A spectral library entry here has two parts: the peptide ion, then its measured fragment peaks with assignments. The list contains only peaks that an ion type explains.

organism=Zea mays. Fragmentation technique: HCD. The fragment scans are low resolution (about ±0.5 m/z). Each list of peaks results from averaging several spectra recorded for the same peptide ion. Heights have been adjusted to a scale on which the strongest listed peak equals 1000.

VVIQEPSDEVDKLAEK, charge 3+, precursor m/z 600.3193
m/z: 460.19 Int.: 272 y4
m/z: 534.49 Int.: 119 y14+++
m/z: 567.30 Int.: 238 y10++ or y15+++
m/z: 588.33 Int.: 332 y5
m/z: 671.38 Int.: 1000 y12-H2O++
m/z: 703.40 Int.: 365 y6
m/z: 704.38 Int.: 118 y6 isotope
m/z: 735.47 Int.: 739 y13-H2O++ or b7-H2O
m/z: 744.53 Int.: 285 y13++
m/z: 800.98 Int.: 603 y14++
m/z: 931.52 Int.: 197 y8
m/z: 1133.53 Int.: 227 y10
m/z: 1134.50 Int.: 130 y10 isotope
m/z: 1230.54 Int.: 867 y11
m/z: 1231.57 Int.: 595 y11 isotope
m/z: 1359.68 Int.: 159 y12
m/z: 1360.61 Int.: 104 y12 isotope
Match confidence: confident

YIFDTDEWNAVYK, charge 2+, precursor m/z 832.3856
m/z: 249.22 Int.: 1000 a2
m/z: 277.20 Int.: 238 b2
m/z: 292.25 Int.: 23 y2-H2O
m/z: 310.24 Int.: 172 y2
m/z: 480.36 Int.: 110 y4
m/z: 594.43 Int.: 123 y5
m/z: 595.45 Int.: 41 y5 isotope
m/z: 780.51 Int.: 142 y6
m/z: 781.50 Int.: 61 y6 isotope
m/z: 1006.62 Int.: 26 y8-H2O
m/z: 1024.59 Int.: 100 y8
m/z: 1025.57 Int.: 57 y8 isotope
m/z: 1125.60 Int.: 162 y9
m/z: 1126.60 Int.: 85 y9 isotope
m/z: 1240.62 Int.: 166 y10
m/z: 1241.63 Int.: 101 y10 isotope
m/z: 1369.72 Int.: 28 y11-H2O
m/z: 1370.68 Int.: 30 y11-NH3
m/z: 1387.70 Int.: 290 y11
m/z: 1388.69 Int.: 207 y11 isotope
Match confidence: confident

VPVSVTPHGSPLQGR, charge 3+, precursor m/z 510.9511
m/z: 355.28 Int.: 38 a4
m/z: 360.30 Int.: 68 y3
m/z: 426.37 Int.: 684 y8++
m/z: 473.35 Int.: 45 y4
m/z: 474.93 Int.: 870 y9++
m/z: 478.08 Int.: 440 y14+++
m/z: 516.45 Int.: 127 y10-H2O++
m/z: 570.41 Int.: 479 y5
m/z: 571.43 Int.: 95 y5 isotope
m/z: 575.10 Int.: 76 y11++
m/z: 583.53 Int.: 21 b6
m/z: 609.54 Int.: 192 y12-H2O++
m/z: 618.52 Int.: 1000 y12++
m/z: 657.46 Int.: 242 y6
m/z: 668.04 Int.: 522 y13++
m/z: 714.50 Int.: 993 y7
m/z: 715.48 Int.: 232 y7 isotope
m/z: 834.52 Int.: 24 y8-NH3
m/z: 851.54 Int.: 276 y8
m/z: 852.53 Int.: 69 y8 isotope
m/z: 930.57 Int.: 36 y9-H2O
m/z: 948.58 Int.: 998 y9
m/z: 949.56 Int.: 292 y9 isotope
m/z: 1049.60 Int.: 168 y10
m/z: 1050.61 Int.: 47 y10 isotope
m/z: 1148.72 Int.: 30 y11
m/z: 1235.74 Int.: 47 y12
Match confidence: confident